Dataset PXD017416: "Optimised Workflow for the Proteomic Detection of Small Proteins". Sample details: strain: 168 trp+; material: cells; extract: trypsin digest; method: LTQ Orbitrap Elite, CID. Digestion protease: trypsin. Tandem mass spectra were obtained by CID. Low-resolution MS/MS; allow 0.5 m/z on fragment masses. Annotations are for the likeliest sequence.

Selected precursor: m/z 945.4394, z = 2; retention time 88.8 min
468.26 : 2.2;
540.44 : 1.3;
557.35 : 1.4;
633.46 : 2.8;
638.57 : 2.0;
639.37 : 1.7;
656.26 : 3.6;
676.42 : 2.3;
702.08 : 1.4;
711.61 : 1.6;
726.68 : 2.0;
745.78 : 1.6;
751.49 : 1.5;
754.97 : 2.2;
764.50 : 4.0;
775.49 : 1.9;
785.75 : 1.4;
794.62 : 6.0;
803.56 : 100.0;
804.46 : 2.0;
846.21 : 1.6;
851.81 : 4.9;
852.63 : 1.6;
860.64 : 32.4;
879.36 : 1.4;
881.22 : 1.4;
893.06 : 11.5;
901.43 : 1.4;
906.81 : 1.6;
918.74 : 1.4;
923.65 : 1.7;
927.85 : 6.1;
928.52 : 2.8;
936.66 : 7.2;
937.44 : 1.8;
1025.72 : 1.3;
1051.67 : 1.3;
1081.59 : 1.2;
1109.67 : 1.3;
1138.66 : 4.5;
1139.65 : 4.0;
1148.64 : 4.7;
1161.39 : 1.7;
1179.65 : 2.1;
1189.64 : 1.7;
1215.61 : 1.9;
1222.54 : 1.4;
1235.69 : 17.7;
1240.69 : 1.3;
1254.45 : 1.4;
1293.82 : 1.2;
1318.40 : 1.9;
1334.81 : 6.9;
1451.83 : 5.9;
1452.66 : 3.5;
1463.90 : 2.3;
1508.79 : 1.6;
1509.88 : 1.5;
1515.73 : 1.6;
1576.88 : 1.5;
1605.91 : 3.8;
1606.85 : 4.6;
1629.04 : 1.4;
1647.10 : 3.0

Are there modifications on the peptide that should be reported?
No, none.

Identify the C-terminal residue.
That is arginine (R).

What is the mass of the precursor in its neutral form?
Neutral mass = 2 × (m/z − 1.00728) = 1888.864 Da.

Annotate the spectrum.
633.46 (y5), 764.50 (y6), 1138.66 (y9), 1451.83 (y12), 726.68 (y12++), 754.97 (y13++), 1605.91 (y14), 803.56 (y14++), 860.64 (y15++), 1235.69 (y10-H2O), 794.62 (y14-H2O++), 936.66 (parent-H2O++), 1139.65 (y9 13C), 1452.66 (y12 13C), 1606.85 (y14 13C)

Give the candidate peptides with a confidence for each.
AVNPGPTDSTWMTDEIR
Confidence in the match: very strong

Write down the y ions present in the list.
y5, y6, y9, y12, y13, y14 and y15.

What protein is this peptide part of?
Uncharacterized oxidoreductase YjdA (yjdA, O31642), residues 188 to 204.

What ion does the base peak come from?
The ion at m/z 803.56 is y14++, corresponding to the last 14 residues (PGPTDSTWMTDEIR), charge 2+.